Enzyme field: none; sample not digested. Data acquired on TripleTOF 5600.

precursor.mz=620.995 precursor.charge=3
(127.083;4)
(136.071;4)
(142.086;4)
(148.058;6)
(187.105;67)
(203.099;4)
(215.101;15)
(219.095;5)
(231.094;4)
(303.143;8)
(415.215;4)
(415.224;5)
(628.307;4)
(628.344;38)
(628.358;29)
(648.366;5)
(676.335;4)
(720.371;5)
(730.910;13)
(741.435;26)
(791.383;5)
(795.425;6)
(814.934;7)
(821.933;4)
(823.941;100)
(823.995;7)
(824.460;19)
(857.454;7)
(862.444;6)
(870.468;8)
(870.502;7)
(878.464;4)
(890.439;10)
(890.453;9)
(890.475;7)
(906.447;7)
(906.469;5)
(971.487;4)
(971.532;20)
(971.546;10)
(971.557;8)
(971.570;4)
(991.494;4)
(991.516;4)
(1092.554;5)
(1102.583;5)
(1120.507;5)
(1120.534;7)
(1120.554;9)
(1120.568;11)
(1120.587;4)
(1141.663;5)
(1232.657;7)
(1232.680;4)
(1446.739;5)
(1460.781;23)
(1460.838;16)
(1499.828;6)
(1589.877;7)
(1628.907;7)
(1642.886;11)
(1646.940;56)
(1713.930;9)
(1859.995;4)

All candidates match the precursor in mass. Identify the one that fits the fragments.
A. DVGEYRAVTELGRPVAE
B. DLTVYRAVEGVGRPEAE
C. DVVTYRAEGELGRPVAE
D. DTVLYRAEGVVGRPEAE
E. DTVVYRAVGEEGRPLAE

The answer is DVGEYRAVTELGRPVAE, option A. Matched b and y fragment ions: 23 for A, 6 for B, 15 for C, 6 for D and 8 for E.

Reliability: 99%
Fragment annotation: 823.94 y15^2 | 187.11 a2 | 628.34 y6 | 741.44 y7 | 1460.78 y13 | 971.53 y9 | 215.10 b2 | 730.91 y13^2 | 1642.89 b15 | 890.44 b8 | 1713.93 b16 | 870.47 y8 | 857.45 b16^2 | 1628.91 y15-H2O | 1589.88 y14 | 814.93 y15-H2O^2 | 1120.53 b10 | 795.43 y14^2 | 148.06 y1 | 862.44 a8 | 1141.66 y11 | 219.10 y2 | 1446.74 b13 | 791.38 b7 | 1092.55 a10 | 991.49 b9 | 415.22 y4 | 821.93 b15^2